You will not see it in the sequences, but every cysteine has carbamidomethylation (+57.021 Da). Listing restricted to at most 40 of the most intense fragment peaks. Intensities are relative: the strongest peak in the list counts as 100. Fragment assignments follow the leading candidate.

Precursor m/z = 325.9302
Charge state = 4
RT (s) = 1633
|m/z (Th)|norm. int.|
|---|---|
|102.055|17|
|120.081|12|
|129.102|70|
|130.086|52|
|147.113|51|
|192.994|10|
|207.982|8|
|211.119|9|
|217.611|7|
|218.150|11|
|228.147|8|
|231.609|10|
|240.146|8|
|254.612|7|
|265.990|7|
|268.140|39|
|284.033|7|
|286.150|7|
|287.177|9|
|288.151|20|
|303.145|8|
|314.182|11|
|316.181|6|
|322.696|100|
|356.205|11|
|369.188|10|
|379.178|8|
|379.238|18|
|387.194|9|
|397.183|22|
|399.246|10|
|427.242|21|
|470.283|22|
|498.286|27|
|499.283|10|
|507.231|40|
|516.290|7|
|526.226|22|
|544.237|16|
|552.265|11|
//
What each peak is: 322.70 (y6++) | 129.10 (y1-H2O+) | 130.09 (y1-NH3+) | 147.11 (y1+) | 268.14 (b2-H2O+) | 526.23 (b4-H2O+) | 397.18 (b3-H2O+) | 427.24 (internal-ARQA) | 379.24 (y7++) | 102.06 (a1+) | 544.24 (b4+) | 218.15 (y2+) | 314.18 (y6-NH3++) | 356.21 (internal-ARQ) | 287.18 (y5++) | 228.15 (internal-AR) | 286.15 (b2+)
Peptide call: EREEIARQAAK
Posterior probability: 99%
Next best: n/a
Chemical formula: C53H93N19O19
Precursor error: +1.7 ppm
Explained intensity: 64%
Bonds covered: 6 of 10
Protein's organism: Homo sapiens
Observed mass: 1299.692 Da
Stretches of unproven order: E1-R2, R7-A9

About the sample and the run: In terms of species, the sample is from Homo sapiens. Experimental condition: material: colorectal tissue, microdissected cells (FFPE); clinical group: adenoma. Digestion: trypsin. The spectra were recorded with HCD fragmentation.